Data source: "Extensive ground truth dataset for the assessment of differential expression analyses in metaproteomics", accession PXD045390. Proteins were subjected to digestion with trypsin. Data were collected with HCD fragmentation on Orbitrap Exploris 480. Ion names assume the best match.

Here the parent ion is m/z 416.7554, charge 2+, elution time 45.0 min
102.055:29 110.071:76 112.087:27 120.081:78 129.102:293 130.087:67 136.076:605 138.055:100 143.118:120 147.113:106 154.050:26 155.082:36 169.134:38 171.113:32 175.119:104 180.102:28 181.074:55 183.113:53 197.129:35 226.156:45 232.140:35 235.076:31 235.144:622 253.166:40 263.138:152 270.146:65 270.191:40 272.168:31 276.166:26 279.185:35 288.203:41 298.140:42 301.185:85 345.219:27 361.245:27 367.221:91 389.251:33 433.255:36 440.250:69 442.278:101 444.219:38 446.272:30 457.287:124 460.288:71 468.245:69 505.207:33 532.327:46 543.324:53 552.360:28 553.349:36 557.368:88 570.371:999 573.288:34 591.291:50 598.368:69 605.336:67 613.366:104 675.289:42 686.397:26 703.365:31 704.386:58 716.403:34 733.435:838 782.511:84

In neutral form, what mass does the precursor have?
831.496 Da. Working: subtract the proton mass 1.00728 from the m/z, then multiply by 2.

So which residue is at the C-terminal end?
Lysine, symbol K.

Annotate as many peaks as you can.
147.113: y(1), 301.185: y(3), 457.287: y(4), 570.371: y(5), 733.435: y(6), 367.221: y(6)++, 263.138: b(2), 532.327: b(4), 686.397: b(6), 129.102: y(1)-H2O, 130.087: y(1)-NH3, 553.349: y(5)-NH3, 716.403: y(6)-NH3, 235.144: a(2), 155.082: internal-PG, 270.191: internal-LR, 433.255: internal-YLR, 112.087: immonium R-NH3, 136.076: immonium Y

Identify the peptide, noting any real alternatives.
VYLRPGK
Certainty: secure